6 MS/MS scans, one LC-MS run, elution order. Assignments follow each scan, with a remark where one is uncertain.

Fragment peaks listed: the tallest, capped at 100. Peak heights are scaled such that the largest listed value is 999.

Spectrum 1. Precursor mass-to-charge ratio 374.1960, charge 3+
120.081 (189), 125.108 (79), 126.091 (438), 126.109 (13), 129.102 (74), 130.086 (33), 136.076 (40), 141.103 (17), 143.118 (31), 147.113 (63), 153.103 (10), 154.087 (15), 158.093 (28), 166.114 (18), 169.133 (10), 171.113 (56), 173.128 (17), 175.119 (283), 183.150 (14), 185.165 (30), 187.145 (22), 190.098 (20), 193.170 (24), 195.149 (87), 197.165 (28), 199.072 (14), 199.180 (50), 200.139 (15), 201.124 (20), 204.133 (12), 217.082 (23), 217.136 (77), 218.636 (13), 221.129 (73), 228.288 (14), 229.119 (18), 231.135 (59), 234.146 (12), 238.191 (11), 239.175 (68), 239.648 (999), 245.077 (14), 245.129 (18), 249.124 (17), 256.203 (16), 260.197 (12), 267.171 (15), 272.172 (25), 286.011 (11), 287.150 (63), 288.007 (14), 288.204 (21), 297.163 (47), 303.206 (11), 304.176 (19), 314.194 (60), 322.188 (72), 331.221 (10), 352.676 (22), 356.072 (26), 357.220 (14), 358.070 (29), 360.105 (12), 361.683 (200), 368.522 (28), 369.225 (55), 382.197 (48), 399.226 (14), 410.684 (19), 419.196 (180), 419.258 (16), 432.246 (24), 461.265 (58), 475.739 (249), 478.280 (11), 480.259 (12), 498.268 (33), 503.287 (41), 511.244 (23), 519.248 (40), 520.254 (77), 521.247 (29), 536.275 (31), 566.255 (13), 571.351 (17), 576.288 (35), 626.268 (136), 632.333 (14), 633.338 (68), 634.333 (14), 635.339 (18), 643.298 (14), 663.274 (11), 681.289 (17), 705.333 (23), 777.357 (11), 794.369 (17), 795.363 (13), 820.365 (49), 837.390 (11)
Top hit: [+42.0106]-KIDEDFRR (prob. 0.90)
Modified residues: acetylation on the N-terminus; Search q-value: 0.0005
Ions assigned:
mz,ion
175.119,y1
331.221,y2
166.114,y2^2
239.648,y3^2
297.163,y4^2
361.683,y5^2
837.390,y6
419.196,y6^2
475.739,y7^2
171.113,b1
399.226,b3
643.298,b5
158.093,y1-NH3
314.194,y2-NH3
461.265,y3-NH3
231.135,y3-NH3^2
576.288,y4-NH3
705.333,y5-NH3
352.676,y5-H2O^2
820.365,y6-NH3
410.684,y6-NH3^2
267.171,b2-NH3
382.197,b3-NH3
511.244,b4-NH3
626.268,b5-NH3
143.118,a1
256.203,a2
368.522,precursor-NH3^3
201.124,internal ID-CO
217.082,internal DE-CO
229.119,internal ID
245.077,internal DE
304.176,internal FR
360.105,internal DED
120.081,immonium F

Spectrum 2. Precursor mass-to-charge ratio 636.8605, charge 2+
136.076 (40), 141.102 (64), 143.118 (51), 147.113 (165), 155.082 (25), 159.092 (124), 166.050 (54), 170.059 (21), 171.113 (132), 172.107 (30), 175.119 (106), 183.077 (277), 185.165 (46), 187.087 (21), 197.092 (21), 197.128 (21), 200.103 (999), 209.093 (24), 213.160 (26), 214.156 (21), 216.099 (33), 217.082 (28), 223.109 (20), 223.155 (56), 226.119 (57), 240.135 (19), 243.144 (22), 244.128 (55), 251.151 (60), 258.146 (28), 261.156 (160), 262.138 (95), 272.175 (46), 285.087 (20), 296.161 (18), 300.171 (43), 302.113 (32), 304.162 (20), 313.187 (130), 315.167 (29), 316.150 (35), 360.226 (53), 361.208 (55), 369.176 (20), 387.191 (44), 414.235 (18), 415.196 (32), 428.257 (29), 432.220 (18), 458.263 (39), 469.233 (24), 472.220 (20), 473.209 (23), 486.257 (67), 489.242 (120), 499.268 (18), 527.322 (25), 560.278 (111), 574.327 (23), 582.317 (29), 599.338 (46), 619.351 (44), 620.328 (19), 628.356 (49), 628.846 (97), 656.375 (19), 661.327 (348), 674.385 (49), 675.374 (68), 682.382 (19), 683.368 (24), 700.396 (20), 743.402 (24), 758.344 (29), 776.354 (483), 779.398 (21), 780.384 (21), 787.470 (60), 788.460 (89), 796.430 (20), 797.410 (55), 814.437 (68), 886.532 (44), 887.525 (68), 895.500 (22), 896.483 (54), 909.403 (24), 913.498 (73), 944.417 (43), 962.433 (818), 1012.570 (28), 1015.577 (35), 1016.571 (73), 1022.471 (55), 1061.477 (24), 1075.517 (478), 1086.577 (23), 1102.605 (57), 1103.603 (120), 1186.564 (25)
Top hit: [+42.0106]-KSEVITNVVNK (prob. 0.90)
Modified residues: acetylation on the N-terminus; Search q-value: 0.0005
Ions assigned:
mz,ion
147.113,y1
261.156,y2
360.226,y3
674.385,y6
787.470,y7
886.532,y8
1015.577,y9
1102.605,y10
171.113,b1
258.146,b2
387.191,b3
486.257,b4
599.338,b5
300.171,b5^2
700.396,b6
814.437,b7
913.498,b8
1012.570,b9
243.144,y2-H2O
244.128,y2-NH3
656.375,y6-H2O
240.135,b2-H2O
369.176,b3-H2O
469.233,b4-NH3
582.317,b5-NH3
682.382,b6-H2O
683.368,b6-NH3
796.430,b7-H2O
797.410,b7-NH3
895.500,b8-H2O
896.483,b8-NH3
143.118,a1
458.263,a4
628.356,precursor-NH3^2
313.187,internal NVV
315.167,internal TNV
316.150,internal SEV
414.235,internal TNVV

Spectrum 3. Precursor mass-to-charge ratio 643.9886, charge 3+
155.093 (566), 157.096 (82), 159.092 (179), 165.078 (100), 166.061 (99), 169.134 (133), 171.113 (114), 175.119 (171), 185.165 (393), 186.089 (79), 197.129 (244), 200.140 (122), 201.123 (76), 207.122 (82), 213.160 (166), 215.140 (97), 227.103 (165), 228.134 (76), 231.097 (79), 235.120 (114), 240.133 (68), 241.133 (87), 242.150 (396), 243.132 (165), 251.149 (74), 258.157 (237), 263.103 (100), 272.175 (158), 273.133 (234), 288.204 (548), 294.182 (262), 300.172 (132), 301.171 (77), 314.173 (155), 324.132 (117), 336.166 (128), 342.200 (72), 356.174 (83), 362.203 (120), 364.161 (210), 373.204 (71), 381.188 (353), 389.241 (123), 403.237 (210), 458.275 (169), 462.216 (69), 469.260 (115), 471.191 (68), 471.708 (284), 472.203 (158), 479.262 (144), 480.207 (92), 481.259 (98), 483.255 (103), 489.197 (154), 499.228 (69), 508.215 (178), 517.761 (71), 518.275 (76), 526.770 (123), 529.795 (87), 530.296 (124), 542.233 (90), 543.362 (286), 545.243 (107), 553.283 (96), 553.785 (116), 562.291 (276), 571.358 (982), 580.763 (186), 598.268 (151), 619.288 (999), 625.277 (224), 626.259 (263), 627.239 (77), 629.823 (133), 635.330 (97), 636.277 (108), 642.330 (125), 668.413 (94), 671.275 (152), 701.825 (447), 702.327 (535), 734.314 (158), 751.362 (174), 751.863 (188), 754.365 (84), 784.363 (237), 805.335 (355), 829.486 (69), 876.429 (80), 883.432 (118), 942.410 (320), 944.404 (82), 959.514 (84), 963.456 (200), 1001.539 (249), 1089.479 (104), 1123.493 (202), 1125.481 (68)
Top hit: RTLSLPHC[+57.0215]SAYYGQFK with an M+2 precursor (prob. 0.99)
Modified residues: carbamidomethylation on C8; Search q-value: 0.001
Ions assigned:
mz,ion
294.182,y2
479.262,y4
240.133,y4^2
642.330,y5
876.429,y7
963.456,y8
1123.493,y9
258.157,b2
458.275,b4
571.358,b5
668.413,b6
403.237,b7^2
483.255,b8^2
526.770,b9^2
562.291,b10^2
241.133,b2-NH3
517.761,b9-H2O^2
553.283,b10-H2O^2
553.785,b10-NH3^2
543.362,a5

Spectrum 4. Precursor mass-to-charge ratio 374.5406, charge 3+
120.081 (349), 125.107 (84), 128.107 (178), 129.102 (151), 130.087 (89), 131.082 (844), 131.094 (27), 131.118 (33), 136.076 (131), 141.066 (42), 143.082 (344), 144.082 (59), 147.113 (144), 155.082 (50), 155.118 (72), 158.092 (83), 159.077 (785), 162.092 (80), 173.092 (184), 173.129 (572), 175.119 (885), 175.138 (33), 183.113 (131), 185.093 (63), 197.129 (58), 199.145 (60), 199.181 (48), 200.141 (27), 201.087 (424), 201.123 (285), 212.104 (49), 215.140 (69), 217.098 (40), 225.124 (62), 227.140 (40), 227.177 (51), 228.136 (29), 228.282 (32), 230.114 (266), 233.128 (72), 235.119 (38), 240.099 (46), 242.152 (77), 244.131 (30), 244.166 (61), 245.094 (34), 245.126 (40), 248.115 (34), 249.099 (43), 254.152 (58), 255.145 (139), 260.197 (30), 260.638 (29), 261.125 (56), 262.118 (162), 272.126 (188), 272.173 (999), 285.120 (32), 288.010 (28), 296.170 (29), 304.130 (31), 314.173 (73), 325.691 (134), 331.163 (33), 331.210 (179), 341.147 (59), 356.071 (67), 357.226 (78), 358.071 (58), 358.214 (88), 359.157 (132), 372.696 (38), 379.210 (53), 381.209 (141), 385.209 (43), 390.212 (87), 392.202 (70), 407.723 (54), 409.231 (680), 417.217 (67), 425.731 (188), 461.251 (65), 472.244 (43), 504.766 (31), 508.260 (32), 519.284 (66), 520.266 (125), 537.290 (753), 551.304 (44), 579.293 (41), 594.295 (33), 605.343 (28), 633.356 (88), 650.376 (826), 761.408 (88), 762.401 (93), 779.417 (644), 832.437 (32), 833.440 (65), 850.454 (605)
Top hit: LSAAELQHPR (prob. 0.99)
Modified residues: none; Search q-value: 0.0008
Ions assigned:
mz,ion
175.119,y1
272.173,y2
409.231,y3
537.290,y4
650.376,y5
325.691,y5^2
779.417,y6
390.212,y6^2
461.251,y8^2
504.766,y9^2
201.123,b2
472.244,b5
850.454,b8
425.731,b8^2
158.092,y1-NH3
255.145,y2-NH3
392.202,y3-NH3
519.284,y4-H2O
520.266,y4-NH3
260.638,y4-NH3^2
633.356,y5-NH3
761.408,y6-H2O
762.401,y6-NH3
381.209,y6-H2O^2
183.113,b2-H2O
254.152,b3-H2O
832.437,b8-H2O
417.217,b8-NH3^2
173.129,a2
244.166,a3
131.082,internal SA-CO
141.066,internal SA-H2O
143.082,internal AA
159.077,internal SA
173.092,internal AE-CO
201.087,internal AE
212.104,internal SAA-H2O
230.114,internal SAA
235.119,internal HP
242.152,internal LQ
272.126,internal AAE
314.173,internal AEL
359.157,internal SAAE
379.210,internal LQH
385.209,internal AAEL

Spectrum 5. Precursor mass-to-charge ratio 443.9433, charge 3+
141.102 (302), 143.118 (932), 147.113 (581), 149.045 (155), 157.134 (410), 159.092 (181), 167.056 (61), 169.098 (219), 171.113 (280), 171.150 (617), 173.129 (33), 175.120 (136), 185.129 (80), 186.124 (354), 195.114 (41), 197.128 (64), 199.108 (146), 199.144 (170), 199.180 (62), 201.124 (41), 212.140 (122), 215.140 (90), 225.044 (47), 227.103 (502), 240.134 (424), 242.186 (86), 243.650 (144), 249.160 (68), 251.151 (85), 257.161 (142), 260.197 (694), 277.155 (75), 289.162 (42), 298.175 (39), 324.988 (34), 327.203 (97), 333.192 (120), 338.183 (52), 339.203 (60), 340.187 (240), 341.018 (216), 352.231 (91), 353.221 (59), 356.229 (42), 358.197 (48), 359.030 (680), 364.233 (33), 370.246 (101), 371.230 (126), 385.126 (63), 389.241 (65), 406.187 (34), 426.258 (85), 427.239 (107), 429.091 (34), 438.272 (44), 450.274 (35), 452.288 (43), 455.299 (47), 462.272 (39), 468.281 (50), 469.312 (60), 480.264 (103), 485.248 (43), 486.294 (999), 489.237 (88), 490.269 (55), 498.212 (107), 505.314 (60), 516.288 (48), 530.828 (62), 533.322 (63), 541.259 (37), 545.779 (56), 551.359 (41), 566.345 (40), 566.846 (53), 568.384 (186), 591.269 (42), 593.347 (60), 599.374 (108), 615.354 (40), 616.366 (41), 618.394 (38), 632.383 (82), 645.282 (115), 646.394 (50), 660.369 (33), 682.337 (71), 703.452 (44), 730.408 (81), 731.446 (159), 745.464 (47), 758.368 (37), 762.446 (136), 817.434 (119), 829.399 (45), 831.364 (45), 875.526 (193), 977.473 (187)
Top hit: VVAK[+57.0215]LYIPELK (prob. 0.70)
Ions assigned:
mz,ion
147.113,y1
260.197,y2
389.241,y3
486.294,y4
243.650,y4^2
599.374,y5
762.446,y6
875.526,y7
530.828,y8^2
566.345,y9^2
199.144,b2
455.299,b4
568.384,b5
731.446,b6
371.230,y3-H2O
468.281,y4-H2O
551.359,b5-NH3
171.150,a2
242.186,a3
703.452,a6
340.187,internal IPE
356.229,internal VAK[+57.0215]
370.246,internal AK[+57.0215]L
462.272,internal K[+57.0215]LY
469.312,internal VAK[+57.0215]L
566.846,y9^2 isotope

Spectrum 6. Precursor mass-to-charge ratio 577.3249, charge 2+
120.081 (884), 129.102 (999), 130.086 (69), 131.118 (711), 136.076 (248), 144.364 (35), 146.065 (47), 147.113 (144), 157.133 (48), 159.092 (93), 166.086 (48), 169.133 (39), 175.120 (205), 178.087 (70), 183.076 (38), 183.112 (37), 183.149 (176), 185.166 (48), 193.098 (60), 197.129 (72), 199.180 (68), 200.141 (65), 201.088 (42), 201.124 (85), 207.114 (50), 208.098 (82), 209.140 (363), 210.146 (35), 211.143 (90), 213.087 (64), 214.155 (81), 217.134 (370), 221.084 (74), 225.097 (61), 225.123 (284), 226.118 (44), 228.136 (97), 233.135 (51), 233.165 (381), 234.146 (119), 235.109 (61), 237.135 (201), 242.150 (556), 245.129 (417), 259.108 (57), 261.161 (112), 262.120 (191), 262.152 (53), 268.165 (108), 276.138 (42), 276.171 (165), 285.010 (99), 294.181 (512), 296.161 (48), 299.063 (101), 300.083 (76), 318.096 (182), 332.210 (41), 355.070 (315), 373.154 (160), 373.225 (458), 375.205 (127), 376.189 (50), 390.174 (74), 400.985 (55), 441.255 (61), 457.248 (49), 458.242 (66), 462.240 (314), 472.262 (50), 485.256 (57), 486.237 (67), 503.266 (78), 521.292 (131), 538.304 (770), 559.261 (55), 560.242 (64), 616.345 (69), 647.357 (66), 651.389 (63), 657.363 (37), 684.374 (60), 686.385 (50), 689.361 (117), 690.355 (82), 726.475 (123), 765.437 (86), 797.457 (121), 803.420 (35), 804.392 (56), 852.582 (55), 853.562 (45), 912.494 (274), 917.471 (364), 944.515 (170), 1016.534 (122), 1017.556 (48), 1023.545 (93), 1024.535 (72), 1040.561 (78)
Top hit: LQFNIPFKF (prob. 0.99)
Modified residues: none; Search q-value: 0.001
Ions assigned:
mz,ion
166.086,y1
294.181,y2
441.255,y3
538.304,y4
651.389,y5
765.437,y6
912.494,y7
1040.561,y8
242.150,b2
503.266,b4
616.345,b5
276.171,y2-H2O
1023.545,y8-NH3
225.123,b2-NH3
485.256,b4-H2O
486.237,b4-NH3
214.155,a2
373.225,internal PFK
375.205,internal FNI
120.081,immonium F

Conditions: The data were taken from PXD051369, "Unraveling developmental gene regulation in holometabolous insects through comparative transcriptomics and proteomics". Biological source: Bombyx mori. The sample: material: whole animal; time: egg, freshly laid (white); stage: egg. The peptides result from digestion with trypsin. Data were collected with HCD fragmentation on Orbitrap Exploris 480.